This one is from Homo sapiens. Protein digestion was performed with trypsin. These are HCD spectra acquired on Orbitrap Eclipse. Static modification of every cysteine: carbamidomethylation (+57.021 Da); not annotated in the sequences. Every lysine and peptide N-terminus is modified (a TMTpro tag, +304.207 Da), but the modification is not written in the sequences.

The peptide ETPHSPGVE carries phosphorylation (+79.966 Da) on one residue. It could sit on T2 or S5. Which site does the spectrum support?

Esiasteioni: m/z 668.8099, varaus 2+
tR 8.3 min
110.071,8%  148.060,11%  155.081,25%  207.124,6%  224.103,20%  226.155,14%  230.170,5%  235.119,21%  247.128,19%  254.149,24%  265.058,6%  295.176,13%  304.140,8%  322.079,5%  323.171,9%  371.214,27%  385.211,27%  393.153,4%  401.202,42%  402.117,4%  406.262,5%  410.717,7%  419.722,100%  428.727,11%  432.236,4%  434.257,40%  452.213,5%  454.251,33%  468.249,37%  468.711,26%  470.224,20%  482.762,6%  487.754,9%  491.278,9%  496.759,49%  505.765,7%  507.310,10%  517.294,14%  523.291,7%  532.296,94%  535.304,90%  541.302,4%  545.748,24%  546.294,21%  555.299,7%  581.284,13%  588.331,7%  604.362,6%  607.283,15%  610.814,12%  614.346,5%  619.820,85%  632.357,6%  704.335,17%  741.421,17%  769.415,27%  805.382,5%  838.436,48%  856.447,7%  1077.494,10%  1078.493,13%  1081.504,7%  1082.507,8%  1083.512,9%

The modification is assigned to S5: ETPHS[Phospho]PGVE. The ion evidence from b4++ at 385.211, b2+ at 535.304 and b4+ at 769.415 matches a modified S5 and not a modification on T2.

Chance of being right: 0.99
Annotated peaks: 148.06 (y1+); 247.13 (y2+); 401.20 (y4+); 434.26 (b1+); 535.30 (b2+); 632.36 (b3+); 769.42 (b4+); 385.21 (b4++); 468.71 (b5++); 545.75 (b7++); 470.22 (y5-H3PO4+); 607.28 (y6-H3PO4+); 704.34 (y7-H3PO4+); 805.38 (y8-H3PO4+); 517.29 (b2-H2O+); 614.35 (b3-H2O+); 838.44 (b5-H3PO4+); 419.72 (b5-H3PO4++); 468.25 (b6-H3PO4++); 496.76 (b7-H3PO4++); 546.29 (b8-H3PO4++); 406.26 (a1+); 507.31 (a2+); 604.36 (a3+); 741.42 (a4+); 619.82 (parent-H3PO4++); 155.08 (int. PG); 207.12 (int. PH-CO); 235.12 (int. PH); 254.15 (int. PGV); 265.06 (int. S[Phospho]P); 322.08 (int. S[Phospho]PG); 402.12 (int. PHS[Phospho]); 110.07 (Imm-H)